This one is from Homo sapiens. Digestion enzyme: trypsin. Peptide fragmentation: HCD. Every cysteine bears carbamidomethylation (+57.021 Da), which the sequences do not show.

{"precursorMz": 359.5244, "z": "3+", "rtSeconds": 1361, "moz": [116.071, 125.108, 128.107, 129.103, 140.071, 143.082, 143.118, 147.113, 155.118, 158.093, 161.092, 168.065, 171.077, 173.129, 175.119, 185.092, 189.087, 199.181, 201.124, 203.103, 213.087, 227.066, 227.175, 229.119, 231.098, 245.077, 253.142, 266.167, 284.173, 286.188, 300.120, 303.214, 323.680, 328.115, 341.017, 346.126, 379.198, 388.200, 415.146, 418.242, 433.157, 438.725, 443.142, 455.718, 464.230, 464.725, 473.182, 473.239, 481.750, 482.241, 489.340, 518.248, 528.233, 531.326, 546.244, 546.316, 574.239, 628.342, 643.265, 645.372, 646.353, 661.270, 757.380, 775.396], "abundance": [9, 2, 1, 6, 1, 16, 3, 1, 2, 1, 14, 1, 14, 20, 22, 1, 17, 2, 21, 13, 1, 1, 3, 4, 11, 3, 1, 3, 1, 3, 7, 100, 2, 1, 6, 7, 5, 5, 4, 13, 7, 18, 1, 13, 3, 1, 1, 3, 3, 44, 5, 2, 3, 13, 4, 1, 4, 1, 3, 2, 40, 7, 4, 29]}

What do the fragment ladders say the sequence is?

A precursor at m/z 359.5244 with charge 3+ means a neutral mass of 1075.551 Da.

The y series is read from the C-terminus and starts from water plus a proton (19.018):
y1 175.119: +156.101 = R
y2 303.214: +128.095 = K
y3 418.242: +115.028 = maybe D
y4 531.326: +113.084 = L/I
y5 646.353: +115.027 = D
y6 775.396: +129.043 = E
Remainder from the last y ion to MH+: 301.16 = a gap of unknown composition

b series (read from the N-terminus; start 1.007, a proton):
b2 201.124: +200.117 = a mass that would fit L/I + S, or T + V
b ion 546.244: +345.120 = a gap of unknown composition

b 201.124 plus y 775.396 differs from the neutral mass plus two protons by 101.05 = T

Result: <gap 200.117>TEDL<gap 115.028>KR, incomplete where a mass is shown. Read L as L or I.

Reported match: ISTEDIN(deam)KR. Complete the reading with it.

200.117: IS, 200.116 by calculation
115.028: N(deam), 115.027 by calculation
Calculated mass 1075.551 Da; observed 1075.551 Da.

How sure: 99%
Fragment ions: 158.093: y1-17; 161.092: internal-ST-28; 171.077: internal-ST-18; 173.129: a2; 175.119: y1; 189.087: internal-ST; 201.124: b2; 203.103: internal-TE-28; 213.087: internal-TE-18; 227.066: internal-ED-18; 229.119: internal-DI; 231.098: internal-TE; 245.077: internal-ED; 266.167: y4(2+); 286.188: y2-17; 303.214: y2; 323.680: y5(2+); 328.115: internal-TED-18; 346.126: internal-TED; 379.198: y6-18(2+); 388.200: y6(2+); 418.242: y3; 433.157: internal-STED; 438.725: y7(2+); 473.239: y8-18(2+); 482.241: y8(2+); 518.248: a5; 528.233: b5-18; 531.326: y4; 546.244: b5; 628.342: y5-18; 646.353: y5; 757.380: y6-18; 775.396: y6